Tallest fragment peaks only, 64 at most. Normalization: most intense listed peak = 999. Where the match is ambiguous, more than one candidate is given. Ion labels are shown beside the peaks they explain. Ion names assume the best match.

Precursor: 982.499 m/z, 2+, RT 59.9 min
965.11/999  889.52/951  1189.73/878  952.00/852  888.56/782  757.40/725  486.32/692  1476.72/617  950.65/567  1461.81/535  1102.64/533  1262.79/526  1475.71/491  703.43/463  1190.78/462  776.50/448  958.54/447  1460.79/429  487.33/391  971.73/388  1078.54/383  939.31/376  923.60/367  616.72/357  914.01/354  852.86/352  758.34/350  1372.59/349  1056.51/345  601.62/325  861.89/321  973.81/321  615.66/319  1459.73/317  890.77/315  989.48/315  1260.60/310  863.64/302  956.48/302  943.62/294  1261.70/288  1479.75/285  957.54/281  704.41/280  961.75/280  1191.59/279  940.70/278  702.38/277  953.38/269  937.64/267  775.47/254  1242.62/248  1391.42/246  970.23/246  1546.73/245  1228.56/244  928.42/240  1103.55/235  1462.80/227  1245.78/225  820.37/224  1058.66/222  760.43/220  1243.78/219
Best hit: no peptide assigned

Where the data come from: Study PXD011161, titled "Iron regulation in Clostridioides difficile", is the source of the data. Origin (species): Clostridioides difficile 050-P50-2011. The study examines how Clostridioides difficile adapts to iron limitation and what role the ferric uptake regulator Fur plays, using transcriptomics, proteomics and metabolomics. Wild type and a fur mutant were grown in minimal medium with low (0.2 µM) or high (15 µM) iron and harvested in exponential phase. Digestion protease: trypsin. Acquired on LTQ Orbitrap Elite with CID. Expect fragment mass errors of up to 0.5 m/z.